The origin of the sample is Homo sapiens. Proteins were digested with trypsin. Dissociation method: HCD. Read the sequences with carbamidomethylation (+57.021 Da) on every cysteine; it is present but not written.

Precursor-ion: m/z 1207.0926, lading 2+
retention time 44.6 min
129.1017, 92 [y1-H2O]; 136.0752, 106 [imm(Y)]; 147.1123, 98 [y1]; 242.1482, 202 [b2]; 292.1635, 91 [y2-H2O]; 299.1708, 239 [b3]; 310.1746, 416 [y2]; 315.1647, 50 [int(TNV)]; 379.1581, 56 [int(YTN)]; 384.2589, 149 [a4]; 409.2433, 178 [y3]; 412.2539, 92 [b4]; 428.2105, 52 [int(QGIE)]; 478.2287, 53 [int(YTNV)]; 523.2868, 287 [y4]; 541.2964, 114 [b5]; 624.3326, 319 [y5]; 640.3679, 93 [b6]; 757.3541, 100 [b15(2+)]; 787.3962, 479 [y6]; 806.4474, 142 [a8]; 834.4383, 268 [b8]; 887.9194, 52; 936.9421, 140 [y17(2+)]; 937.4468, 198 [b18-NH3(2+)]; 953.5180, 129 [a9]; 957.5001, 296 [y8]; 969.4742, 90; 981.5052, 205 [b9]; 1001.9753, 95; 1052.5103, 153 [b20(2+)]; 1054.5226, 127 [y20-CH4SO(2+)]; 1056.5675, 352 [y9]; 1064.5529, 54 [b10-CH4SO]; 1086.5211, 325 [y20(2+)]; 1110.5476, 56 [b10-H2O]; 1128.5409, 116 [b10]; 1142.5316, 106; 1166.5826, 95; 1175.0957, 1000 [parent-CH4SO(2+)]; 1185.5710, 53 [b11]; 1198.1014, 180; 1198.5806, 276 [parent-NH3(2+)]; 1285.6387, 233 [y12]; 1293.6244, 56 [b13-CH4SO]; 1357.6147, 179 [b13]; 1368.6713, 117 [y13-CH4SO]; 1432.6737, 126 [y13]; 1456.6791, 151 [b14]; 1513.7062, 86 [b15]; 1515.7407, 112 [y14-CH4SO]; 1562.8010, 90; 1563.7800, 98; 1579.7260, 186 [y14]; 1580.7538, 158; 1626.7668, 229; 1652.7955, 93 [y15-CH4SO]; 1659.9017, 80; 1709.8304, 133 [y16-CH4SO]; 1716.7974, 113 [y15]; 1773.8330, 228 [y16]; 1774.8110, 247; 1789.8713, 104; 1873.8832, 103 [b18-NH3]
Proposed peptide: LQGIEVGHFM[Oxidation]GGDVGIYTNVYK, probability 0.99
Chemical formula: C109H165N27O33S
Monoisotopic mass: 2412.1784 Da
Precursor error: -3.2 ppm
Observed mass: 2412.171 Da